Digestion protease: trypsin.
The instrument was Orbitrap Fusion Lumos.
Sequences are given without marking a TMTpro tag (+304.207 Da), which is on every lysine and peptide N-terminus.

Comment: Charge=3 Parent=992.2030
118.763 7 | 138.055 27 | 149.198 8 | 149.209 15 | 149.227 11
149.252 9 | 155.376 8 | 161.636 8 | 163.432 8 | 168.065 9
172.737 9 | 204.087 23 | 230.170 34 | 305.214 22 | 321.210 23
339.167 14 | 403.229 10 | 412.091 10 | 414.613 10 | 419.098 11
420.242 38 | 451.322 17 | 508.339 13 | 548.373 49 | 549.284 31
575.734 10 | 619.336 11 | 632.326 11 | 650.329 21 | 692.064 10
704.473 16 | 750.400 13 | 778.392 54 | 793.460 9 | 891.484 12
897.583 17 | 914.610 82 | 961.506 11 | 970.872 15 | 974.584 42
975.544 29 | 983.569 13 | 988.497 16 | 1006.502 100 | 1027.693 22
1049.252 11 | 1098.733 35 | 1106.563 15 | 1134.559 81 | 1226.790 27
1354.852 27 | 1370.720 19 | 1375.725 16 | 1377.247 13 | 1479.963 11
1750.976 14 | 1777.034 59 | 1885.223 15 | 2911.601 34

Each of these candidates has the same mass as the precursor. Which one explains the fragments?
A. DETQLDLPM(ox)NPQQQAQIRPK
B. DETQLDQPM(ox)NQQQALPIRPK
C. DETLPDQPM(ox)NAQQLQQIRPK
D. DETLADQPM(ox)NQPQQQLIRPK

Answer: B
Matches among the b and y ions: 9 for A, 14 for B, 6 for C and 6 for D.

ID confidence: almost certain
Fragment ions: y1+ at 451.322, y2+ at 548.373, y3+ at 704.473, y5+ at 914.610, y6+ at 1027.693, y7+ at 1098.733, y8+ at 1226.790, y9+ at 1354.852, b1+ at 420.242, b2+ at 549.284, b3+ at 650.329, b4+ at 778.392, b6+ at 1006.502, b7+ at 1134.559, y5-NH3+ at 897.583, y13-CH4SO+ at 1777.034, b3-H2O+ at 632.326, b6-H2O+ at 988.497, a4+ at 750.400, a7+ at 1106.563, p-CH4SO+++ at 970.872, cleaved tag at 305.214